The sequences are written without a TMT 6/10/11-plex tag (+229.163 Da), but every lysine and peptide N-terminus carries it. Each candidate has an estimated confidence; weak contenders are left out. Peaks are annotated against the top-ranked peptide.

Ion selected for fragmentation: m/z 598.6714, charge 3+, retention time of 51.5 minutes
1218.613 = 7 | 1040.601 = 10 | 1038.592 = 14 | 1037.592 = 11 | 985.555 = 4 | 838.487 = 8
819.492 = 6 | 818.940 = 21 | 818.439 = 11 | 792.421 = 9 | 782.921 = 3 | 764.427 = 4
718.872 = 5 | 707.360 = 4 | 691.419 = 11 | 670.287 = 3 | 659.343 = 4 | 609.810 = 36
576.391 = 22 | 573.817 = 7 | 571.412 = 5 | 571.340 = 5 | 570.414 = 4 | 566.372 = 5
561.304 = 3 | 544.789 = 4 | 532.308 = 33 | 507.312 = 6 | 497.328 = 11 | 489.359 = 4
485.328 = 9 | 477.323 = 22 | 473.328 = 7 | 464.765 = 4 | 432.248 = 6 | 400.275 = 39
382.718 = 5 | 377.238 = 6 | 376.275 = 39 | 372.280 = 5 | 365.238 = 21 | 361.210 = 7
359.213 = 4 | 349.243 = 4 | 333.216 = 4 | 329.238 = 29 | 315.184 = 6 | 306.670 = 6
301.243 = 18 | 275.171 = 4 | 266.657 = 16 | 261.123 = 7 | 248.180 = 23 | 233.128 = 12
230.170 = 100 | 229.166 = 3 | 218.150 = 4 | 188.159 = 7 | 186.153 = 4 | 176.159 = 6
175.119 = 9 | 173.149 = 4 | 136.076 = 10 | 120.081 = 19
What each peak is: 120.081 imm F | 136.076 imm Y | 230.170 cleaved tag | 266.657 b2-NH3++ | 275.171 b2++ | 315.184 b3-NH3++ | 365.238 a1 | 376.275 y1 | 477.323 y2 | 532.308 b2-NH3 | 576.391 y3 | 609.810 b7++ | 659.343 b8++ | 670.287 PYFFD internal | 691.419 y4 | 792.421 b4-NH3 | 838.487 y5 | 985.555 y6 | 1218.613 b7
Candidate peptides: {"YRPYFFDVTK": 0.99}
Calculated monoisotopic mass: 1792.9918 Da | Explained intensity: 50% | Cleavages seen: 7 of 9 | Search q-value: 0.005 | Cleavage: one end was not made by the enzyme | Order taken from the database: Y1-R2, P3-Y4

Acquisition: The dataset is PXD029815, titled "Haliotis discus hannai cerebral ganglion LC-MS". The sample comes from Haliotis discus hannai. Recorded for this sample: run type: fraction series; material: cerebral ganglion; time of day: 00:00 (group D) and 12:00 (group L) mixed in TMT set. The digestion used trypsin. Recorded with HCD fragmentation (instrument: LTQ FT).